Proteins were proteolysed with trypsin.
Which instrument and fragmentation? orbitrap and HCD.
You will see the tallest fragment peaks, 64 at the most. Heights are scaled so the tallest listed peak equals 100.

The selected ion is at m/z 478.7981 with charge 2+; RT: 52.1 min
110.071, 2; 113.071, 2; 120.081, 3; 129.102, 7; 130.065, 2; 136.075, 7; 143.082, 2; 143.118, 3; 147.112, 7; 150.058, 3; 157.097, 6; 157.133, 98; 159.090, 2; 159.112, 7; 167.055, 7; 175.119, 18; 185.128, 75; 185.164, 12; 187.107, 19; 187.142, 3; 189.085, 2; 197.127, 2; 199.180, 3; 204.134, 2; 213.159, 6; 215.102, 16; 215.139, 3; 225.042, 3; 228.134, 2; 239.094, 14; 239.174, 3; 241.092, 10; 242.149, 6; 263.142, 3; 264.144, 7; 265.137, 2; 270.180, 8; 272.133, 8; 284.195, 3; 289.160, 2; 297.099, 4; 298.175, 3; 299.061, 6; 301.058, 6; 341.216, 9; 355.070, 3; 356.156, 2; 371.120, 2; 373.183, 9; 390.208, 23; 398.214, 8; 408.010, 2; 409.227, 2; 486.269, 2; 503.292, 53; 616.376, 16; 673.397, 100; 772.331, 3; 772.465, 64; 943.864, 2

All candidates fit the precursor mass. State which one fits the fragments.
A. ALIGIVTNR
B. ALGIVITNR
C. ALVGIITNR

C; ALVGIITNR. Per candidate, the matched b and y ions number 5 for A, 7 for B and 10 for C.

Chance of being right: 99%
Peak identities: 175.119 (y_1); 289.160 (y_2); 390.208 (y_3); 503.292 (y_4); 616.376 (y_5); 673.397 (y_6); 772.465 (y_7); 185.128 (b_2); 284.195 (b_3); 341.216 (b_4); 272.133 (y_2-17); 373.183 (y_3-17); 486.269 (y_4-17); 157.133 (a_2); 129.102 (int(VG-28)); 157.097 (int(VG)); 185.164 (int(LV-28)); 187.142 (int(IT-28)); 197.127 (int(IT-18)); 213.159 (int(LV)); 215.139 (int(IT)); 270.180 (int(LVG))